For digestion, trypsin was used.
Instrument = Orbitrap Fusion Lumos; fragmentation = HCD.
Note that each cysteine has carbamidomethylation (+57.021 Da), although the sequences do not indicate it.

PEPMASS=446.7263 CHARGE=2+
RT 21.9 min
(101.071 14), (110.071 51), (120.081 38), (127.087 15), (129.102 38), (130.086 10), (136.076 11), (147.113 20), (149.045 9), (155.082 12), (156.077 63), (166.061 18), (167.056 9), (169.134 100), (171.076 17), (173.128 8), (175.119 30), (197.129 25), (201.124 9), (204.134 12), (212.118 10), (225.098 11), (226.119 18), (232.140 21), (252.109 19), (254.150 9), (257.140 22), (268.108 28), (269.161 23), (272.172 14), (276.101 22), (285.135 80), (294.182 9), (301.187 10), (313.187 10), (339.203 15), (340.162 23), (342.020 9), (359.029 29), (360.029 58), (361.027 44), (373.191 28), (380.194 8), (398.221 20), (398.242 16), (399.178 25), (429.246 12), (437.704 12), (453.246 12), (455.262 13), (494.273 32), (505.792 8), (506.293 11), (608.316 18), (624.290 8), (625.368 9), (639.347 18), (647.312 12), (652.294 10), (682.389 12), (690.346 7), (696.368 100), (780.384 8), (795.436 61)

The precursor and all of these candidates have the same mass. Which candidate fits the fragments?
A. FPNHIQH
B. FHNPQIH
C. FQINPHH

The peptide is FHNPQIH (B). The b and y ion matches total 2 for A, 8 for B and 2 for C.

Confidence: 0.98
Marked peaks: Q immonium at 101.071 | H immonium at 110.071 | F immonium at 120.081 | y1 at 156.077 | a2 at 257.140 | y2 at 269.161 | b2 at 285.135 | int. PQI at 339.203 | int. NPQ at 340.162 | y6 2+ at 373.191 | y3-NH3 at 380.194 | b3 at 399.178 | int. NPQI at 453.246 | y4 at 494.273 | y5 at 608.316 | b5 at 624.290